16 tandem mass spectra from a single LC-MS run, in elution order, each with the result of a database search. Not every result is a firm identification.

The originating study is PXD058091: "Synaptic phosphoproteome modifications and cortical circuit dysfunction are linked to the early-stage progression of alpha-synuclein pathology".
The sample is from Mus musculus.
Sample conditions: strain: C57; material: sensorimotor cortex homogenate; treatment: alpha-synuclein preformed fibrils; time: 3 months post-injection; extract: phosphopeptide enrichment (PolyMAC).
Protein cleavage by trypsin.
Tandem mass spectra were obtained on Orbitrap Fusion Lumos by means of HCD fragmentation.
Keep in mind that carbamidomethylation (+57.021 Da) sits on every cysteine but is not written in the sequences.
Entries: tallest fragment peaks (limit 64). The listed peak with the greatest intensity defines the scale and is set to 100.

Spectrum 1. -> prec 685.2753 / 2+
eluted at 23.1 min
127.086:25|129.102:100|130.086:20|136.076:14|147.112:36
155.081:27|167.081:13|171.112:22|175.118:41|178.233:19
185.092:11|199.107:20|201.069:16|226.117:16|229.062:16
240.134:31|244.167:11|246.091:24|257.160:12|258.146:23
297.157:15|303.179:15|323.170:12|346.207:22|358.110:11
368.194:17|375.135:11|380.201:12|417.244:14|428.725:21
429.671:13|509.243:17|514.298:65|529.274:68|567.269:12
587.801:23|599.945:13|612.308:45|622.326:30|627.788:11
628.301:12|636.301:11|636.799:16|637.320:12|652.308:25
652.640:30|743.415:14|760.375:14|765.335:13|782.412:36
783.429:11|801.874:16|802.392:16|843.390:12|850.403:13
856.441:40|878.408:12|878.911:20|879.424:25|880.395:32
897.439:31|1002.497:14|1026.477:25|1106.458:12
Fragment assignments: {"175.118": "y1+", "229.062": "b2-NH3+", "246.091": "b2+", "303.179": "y2+", "358.110": "b3-NH3+", "375.135": "b3+", "529.274": "y4+", "612.308": "y5-H3PO4+", "782.412": "y7-H3PO4+", "880.395": "y7+", "897.439": "y8-H3PO4+", "1106.458": "y9-H2O+"}
Proposed sequence: MNEDGLT(ph)PEQR
Certainty: probable
Modified residues: phosphorylation on T7
Observed mass: 1368.536 Da

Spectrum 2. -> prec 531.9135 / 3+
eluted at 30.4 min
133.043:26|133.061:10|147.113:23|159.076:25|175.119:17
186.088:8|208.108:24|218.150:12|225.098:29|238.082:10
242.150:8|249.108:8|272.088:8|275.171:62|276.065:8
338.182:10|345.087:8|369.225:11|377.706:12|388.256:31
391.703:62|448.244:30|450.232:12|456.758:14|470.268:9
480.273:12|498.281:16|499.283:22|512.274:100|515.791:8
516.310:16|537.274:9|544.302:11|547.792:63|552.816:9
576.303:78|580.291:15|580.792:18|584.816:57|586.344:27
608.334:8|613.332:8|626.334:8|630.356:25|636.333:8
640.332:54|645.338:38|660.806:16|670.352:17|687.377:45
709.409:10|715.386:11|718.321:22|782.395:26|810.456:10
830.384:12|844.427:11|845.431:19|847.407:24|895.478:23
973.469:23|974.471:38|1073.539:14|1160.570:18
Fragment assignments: none
Proposed sequence: unassigned
Observed mass: 1592.719 Da

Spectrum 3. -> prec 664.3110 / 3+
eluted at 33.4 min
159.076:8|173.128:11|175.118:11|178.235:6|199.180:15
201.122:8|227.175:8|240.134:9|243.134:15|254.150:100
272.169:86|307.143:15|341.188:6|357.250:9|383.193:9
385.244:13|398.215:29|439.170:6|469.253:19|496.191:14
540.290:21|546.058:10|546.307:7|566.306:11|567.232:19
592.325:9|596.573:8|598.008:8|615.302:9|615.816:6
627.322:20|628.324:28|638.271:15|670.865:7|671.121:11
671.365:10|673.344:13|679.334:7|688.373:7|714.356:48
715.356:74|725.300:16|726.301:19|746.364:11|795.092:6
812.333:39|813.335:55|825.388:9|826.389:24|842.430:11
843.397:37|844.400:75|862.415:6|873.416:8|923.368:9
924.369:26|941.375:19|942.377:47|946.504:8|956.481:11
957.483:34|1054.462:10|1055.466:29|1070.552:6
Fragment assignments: none
Proposed sequence: none found
Observed mass: 1989.911 Da

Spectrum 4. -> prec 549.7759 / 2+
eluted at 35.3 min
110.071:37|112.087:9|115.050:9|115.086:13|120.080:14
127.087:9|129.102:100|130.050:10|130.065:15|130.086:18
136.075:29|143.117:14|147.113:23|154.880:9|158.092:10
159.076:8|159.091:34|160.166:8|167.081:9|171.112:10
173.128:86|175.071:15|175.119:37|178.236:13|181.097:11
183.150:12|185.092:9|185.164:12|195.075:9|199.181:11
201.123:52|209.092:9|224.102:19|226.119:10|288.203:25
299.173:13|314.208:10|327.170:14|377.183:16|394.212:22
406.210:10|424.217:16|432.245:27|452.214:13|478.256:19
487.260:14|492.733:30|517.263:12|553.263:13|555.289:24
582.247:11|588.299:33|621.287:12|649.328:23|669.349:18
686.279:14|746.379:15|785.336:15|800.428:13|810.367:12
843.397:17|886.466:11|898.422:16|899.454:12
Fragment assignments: {"129.102": "y1-H2O+", "130.086": "y1-NH3+", "147.113": "y1+", "173.128": "a2+", "201.123": "b2+", "314.208": "b3+", "432.245": "y4+", "588.299": "y6-H3PO4+", "686.279": "y6+", "785.336": "y7+", "898.422": "y8+"}
Proposed sequence: SLLVSS(ph)PSTK
Certainty: possible
Lower-ranked matches: SLLVS(ph)SPSTK, unlikely
Positional isomers that this scan does not fully resolve.
Observed mass: 1097.537 Da

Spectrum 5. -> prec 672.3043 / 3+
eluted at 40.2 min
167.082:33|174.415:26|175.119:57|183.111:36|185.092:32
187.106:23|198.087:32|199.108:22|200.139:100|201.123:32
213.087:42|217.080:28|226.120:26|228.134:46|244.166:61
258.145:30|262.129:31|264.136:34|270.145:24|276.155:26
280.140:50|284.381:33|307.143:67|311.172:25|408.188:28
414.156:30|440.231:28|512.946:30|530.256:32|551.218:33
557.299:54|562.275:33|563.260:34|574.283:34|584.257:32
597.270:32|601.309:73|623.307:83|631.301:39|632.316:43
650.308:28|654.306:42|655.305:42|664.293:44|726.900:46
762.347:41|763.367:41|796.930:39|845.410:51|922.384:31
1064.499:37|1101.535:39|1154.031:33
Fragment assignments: none
Proposed sequence: unidentified
Observed mass: 2013.891 Da

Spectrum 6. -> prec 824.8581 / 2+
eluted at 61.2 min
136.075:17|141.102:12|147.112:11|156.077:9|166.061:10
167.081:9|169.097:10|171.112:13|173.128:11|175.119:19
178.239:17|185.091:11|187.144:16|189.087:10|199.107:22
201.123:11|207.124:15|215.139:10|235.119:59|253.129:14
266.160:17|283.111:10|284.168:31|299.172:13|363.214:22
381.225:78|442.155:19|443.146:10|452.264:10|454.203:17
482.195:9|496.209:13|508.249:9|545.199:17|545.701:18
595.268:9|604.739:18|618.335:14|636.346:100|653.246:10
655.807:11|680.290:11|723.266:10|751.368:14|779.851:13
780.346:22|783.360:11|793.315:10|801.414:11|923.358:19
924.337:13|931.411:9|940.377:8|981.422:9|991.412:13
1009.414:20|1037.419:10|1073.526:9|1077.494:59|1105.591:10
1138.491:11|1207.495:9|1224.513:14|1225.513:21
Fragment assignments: none
Proposed sequence: unassigned
Observed mass: 1647.702 Da

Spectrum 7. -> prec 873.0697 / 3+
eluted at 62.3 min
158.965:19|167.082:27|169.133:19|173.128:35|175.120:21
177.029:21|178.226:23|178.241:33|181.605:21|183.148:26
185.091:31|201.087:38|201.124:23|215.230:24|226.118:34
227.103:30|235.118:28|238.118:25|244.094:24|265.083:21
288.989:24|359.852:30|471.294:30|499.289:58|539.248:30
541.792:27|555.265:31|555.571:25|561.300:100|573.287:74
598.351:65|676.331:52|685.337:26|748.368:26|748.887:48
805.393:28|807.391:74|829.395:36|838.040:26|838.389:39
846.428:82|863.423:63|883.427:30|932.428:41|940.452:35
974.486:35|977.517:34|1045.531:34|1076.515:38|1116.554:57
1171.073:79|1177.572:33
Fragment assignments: none
Proposed sequence: unknown
Observed mass: 2616.187 Da

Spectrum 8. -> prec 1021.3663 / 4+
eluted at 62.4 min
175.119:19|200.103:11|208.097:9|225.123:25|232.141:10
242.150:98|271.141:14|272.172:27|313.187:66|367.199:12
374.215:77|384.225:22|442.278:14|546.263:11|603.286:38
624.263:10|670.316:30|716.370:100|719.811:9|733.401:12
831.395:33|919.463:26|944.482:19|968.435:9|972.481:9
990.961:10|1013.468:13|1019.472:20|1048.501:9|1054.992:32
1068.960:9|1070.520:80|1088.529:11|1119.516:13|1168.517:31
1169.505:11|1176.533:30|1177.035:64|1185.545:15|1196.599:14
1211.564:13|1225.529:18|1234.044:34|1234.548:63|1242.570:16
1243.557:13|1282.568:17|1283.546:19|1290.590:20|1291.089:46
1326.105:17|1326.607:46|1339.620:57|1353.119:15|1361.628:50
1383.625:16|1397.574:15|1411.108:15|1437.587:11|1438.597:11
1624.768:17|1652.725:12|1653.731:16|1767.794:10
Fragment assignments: none
Proposed sequence: unassigned
Observed mass: 4081.436 Da

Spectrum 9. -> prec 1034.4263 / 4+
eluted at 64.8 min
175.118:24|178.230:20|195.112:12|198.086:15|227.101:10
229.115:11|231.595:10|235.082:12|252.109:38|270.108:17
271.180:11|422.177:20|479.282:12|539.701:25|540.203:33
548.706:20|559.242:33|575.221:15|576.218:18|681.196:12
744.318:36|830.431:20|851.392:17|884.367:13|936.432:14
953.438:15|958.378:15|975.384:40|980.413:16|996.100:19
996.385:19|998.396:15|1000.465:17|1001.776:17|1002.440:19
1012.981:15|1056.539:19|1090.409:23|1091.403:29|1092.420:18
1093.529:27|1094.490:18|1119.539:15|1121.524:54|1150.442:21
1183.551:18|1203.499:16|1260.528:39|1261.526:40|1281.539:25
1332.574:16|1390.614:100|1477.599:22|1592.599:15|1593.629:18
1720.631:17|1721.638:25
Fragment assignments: none
Proposed sequence: unidentified
Observed mass: 4133.676 Da

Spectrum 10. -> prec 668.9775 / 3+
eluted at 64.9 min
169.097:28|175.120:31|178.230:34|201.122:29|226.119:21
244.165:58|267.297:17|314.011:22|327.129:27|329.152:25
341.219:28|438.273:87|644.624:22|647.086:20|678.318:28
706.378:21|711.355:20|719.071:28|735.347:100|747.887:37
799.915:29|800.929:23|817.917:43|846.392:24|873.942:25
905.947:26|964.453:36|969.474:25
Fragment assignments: none
Proposed sequence: unknown
Observed mass: 2003.911 Da

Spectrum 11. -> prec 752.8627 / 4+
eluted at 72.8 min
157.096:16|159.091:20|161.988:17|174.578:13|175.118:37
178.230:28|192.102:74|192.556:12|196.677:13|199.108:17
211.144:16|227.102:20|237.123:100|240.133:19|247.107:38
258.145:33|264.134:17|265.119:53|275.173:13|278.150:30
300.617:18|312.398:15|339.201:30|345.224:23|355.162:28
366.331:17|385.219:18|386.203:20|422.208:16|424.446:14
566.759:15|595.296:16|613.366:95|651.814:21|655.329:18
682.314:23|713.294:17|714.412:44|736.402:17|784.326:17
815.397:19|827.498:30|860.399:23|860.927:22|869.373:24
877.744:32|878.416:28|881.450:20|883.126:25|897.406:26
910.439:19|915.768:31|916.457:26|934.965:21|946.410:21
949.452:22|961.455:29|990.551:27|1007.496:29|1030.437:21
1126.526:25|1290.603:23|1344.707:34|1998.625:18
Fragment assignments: {"237.123": "a2+", "247.107": "b2-H2O+", "258.145": "y2-NH3+", "265.119": "b2+", "275.173": "y2+", "339.201": "PLQ internal", "355.162": "PEQ internal", "385.219": "y3-H2O+", "386.203": "y3-NH3+", "613.366": "y5+", "714.412": "y6+", "827.498": "y7+", "877.744": "y22+++", "990.551": "y8+", "1344.707": "y11+"}
Proposed sequence: YTLCSDNHGIKPPT(ph)PEQYLTPLQQK
Certainty: possible
Lower-ranked matches: YTLCS(ph)DNHGIKPPTPEQYLTPLQQK, possible
Positional isomers that this scan does not fully resolve.
Observed mass: 3007.422 Da

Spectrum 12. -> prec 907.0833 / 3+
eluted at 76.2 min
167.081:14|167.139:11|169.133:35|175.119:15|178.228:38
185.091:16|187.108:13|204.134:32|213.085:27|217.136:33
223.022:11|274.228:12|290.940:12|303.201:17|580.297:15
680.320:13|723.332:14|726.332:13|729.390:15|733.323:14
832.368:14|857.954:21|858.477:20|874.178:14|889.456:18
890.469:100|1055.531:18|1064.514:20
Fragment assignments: none
Proposed sequence: no peptide assigned
Observed mass: 2718.228 Da

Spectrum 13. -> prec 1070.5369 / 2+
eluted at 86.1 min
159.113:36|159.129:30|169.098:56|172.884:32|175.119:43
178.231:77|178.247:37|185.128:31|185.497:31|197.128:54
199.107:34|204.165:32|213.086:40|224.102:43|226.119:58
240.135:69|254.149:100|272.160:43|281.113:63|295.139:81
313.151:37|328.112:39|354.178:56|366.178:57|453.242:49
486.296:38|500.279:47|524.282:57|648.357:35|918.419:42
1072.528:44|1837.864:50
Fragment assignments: none
Proposed sequence: unassigned
Observed mass: 2139.059 Da

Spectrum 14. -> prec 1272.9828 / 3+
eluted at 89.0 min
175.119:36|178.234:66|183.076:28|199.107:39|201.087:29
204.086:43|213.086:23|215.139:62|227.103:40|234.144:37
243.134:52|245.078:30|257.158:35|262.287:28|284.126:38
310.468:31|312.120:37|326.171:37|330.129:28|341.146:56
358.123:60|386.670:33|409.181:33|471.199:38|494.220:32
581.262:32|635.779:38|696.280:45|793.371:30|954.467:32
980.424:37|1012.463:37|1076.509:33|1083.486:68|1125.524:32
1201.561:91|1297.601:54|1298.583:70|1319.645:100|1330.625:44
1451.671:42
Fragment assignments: none
Proposed sequence: no peptide assigned
Observed mass: 3815.927 Da

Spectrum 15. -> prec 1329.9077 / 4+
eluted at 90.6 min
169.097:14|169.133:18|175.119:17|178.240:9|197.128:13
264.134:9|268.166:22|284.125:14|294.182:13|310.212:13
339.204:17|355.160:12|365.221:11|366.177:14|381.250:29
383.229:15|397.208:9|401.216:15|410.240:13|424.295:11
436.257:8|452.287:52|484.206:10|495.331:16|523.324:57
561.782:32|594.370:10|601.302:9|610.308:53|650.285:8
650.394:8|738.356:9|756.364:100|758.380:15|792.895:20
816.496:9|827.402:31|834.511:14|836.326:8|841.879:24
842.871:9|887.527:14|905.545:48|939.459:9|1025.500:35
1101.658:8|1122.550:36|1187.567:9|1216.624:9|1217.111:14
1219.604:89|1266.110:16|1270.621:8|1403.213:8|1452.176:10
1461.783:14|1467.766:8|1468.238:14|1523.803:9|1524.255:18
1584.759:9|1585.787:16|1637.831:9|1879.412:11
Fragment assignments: none
Proposed sequence: unknown
Observed mass: 5315.602 Da

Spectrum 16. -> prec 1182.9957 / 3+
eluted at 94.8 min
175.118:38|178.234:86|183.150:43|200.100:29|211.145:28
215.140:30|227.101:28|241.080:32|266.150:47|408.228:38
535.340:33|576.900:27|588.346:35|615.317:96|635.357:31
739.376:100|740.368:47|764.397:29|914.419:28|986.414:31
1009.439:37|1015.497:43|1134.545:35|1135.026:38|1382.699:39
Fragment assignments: none
Proposed sequence: no reliable match
Observed mass: 3545.965 Da